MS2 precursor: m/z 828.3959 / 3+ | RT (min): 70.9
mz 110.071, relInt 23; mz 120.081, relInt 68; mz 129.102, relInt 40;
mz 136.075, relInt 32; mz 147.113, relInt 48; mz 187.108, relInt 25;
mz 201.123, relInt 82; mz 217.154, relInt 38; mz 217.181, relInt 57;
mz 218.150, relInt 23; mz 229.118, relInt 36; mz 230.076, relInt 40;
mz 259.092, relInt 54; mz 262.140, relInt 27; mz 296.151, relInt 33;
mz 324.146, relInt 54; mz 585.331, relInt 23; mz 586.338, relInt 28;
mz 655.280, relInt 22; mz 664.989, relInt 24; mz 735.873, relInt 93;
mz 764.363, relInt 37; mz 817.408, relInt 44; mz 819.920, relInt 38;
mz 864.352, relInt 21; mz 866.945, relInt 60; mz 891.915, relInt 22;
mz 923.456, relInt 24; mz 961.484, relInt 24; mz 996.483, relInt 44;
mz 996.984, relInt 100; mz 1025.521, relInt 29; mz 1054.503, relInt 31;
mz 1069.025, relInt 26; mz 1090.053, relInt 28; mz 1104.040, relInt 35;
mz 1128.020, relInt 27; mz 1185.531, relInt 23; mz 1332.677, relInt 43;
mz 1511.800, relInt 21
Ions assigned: 735.873 is b13^2; 817.408 is b14^2; 866.945 is b15^2; 1104.040 is b20^2; 259.092 is y2-H2O; 136.075 is Y immonium
Peptide call: MSRRAEAQALLQDYVSTQSAEE
Conf.: possible
Neutral mass: 2482.166 Da

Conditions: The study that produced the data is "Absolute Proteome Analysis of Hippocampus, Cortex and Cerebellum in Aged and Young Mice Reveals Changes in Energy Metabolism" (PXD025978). This one is from Mus musculus. Experimental condition: strain: C57BL/10J; extract: SDS lysate, MED FASP LysC and trypsin digest. Proteolysis: trypsin. Setup: Q Exactive HF, HCD.